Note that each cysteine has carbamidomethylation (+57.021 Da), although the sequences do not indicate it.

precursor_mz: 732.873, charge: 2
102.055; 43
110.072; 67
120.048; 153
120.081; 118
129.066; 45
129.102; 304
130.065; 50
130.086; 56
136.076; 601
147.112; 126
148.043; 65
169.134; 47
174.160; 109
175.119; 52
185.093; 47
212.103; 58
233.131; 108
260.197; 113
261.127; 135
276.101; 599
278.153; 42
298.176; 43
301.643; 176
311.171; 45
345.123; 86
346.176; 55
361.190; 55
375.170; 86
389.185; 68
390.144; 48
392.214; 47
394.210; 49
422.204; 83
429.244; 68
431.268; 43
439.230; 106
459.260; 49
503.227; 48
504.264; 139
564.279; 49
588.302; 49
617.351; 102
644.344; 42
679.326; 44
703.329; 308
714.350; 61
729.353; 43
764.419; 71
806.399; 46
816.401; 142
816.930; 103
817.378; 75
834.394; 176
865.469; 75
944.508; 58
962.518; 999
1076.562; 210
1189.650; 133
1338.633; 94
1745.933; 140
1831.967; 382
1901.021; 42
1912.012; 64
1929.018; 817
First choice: GAM[Oxidation]LNPTFIEDIK (firm)
Share of listed intensity explained: 48%
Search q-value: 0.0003
Precursor neutral mass: 1463.731 Da
Residues whose order the peaks leave open: G1-A2, E10-D11
What each peak is:
147.11,y1
260.20,y2
504.26,y4
617.35,y5
764.42,y6
865.47,y7
962.52,y8
1076.56,y9
1189.65,y10
129.07,b2
276.10,b3
389.19,b4
503.23,b5
129.10,y1-18
130.09,y1-17
944.51,y8-18
212.10,b3-64
439.23,b5-64
361.19,a4
346.18,internal PTF
375.17,internal M[Oxidation]LN
459.26,internal PTFI
588.30,internal PTFIE
703.33,internal PTFIED
102.06,immonium E
120.08,immonium F

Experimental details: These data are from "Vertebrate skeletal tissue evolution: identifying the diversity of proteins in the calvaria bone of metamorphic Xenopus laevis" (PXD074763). The sample was prepared from Xenopus laevis. Recorded for this sample: material: calvaria bone (frontoparietal); time: stage NF60 (metamorphic tadpole). Proteins were subjected to digestion with trypsin. Run on Q Exactive HF-X. Multiply charged fragments may be listed at their singly charged m/z, since the data were charge-deconvoluted.